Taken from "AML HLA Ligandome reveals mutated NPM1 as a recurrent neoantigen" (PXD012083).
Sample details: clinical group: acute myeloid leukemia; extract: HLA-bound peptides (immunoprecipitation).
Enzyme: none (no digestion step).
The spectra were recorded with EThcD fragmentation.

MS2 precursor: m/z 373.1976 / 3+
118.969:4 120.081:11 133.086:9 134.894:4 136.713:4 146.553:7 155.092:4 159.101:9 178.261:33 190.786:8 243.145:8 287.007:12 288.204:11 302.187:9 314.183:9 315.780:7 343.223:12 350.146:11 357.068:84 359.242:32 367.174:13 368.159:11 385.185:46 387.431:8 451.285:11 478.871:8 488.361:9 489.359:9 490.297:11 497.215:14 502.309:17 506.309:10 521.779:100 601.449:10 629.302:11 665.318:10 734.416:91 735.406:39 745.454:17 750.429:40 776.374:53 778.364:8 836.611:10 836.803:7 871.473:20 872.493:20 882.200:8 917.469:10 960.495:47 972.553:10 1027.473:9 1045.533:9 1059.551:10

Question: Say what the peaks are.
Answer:
288.204	y(2) +IR
359.242	y(3) +A
506.309	y(4) +F
302.187	y(5)++ +P
750.429	y(6) +F
159.101	z(1) +R
343.223	z(3) +AI
490.297	z(4) +F
734.416	z(6) +FP
871.473	z(7) +H
368.159	b(3) +ETH
385.185	c(3) +ETH
629.302	c(5) +FP
776.374	c(6) +F
960.495	c(8) +AI
350.146	b(3)-H2O
497.215	b(4)-H2O
120.081	immonium F

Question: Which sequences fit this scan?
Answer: ETHFPFAIR (prob. 99%)

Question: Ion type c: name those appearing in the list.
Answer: c3, c5, c6 and c8.

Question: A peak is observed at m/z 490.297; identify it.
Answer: The signal at m/z 490.297 corresponds to z(4), namely the last 4 residues (FAIR), charge 1+.

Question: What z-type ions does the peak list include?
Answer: z1, z3, z4, z6 and z7.

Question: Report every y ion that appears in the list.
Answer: y2, y3, y4, y5 and y6.